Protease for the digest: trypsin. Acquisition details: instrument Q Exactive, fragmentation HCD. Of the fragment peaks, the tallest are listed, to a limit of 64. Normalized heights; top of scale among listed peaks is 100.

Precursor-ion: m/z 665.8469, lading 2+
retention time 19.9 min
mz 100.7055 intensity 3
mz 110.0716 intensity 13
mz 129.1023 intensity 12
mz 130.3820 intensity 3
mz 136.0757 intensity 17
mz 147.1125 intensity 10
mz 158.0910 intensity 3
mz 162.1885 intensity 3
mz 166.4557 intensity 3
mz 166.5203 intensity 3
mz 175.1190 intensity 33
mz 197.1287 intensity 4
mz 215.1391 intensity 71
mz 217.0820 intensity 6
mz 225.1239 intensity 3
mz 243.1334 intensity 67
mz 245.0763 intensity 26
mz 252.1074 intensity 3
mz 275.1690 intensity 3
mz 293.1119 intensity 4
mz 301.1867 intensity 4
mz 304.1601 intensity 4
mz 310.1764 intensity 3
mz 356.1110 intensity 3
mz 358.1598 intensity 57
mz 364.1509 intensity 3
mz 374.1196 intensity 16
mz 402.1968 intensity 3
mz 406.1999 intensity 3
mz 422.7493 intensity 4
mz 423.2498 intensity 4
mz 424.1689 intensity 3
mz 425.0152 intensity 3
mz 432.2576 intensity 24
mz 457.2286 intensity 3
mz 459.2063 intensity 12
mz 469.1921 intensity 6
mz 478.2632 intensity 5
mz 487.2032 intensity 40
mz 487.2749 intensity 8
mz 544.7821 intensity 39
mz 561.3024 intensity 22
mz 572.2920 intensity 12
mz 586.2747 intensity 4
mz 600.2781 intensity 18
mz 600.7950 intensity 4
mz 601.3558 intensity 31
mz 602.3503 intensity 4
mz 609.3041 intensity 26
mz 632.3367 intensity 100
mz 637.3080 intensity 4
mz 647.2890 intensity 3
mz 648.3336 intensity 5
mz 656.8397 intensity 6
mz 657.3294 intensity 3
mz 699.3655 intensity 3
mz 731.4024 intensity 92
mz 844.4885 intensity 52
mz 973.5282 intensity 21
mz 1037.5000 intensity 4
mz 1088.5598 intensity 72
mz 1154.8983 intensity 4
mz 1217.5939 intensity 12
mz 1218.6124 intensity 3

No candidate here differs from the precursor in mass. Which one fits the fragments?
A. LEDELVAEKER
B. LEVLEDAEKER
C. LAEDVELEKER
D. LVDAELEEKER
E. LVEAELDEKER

A. Looking at matched b and y ions, we get 19 for A, 11 for B, 6 for C, 6 for D and 6 for E.

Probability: 0.99
Matched peaks: y1-17 at 158.0910, y1 at 175.1190, a2 at 215.1391, int ED-28 at 217.0820, b2-18 at 225.1239, b2 at 243.1334, int ED at 245.0763, y2 at 304.1601, int EDE-18 at 356.1110, b3 at 358.1598, int EDE at 374.1196, y7^2 at 422.7493, y3 at 432.2576, int DELV at 457.2286, a4 at 459.2063, b4-18 at 469.1921, y8-18^2 at 478.2632, b4 at 487.2032, y8^2 at 487.2749, y9^2 at 544.7821, y4 at 561.3024, a5 at 572.2920, b5 at 600.2781, y10-17^2 at 600.7950, y10^2 at 609.3041, y5 at 632.3367, precursor-18^2 at 656.8397, precursor-17^2 at 657.3294, b6 at 699.3655, y6 at 731.4024, y7 at 844.4885, y8 at 973.5282, y9 at 1088.5598, y10 at 1217.5939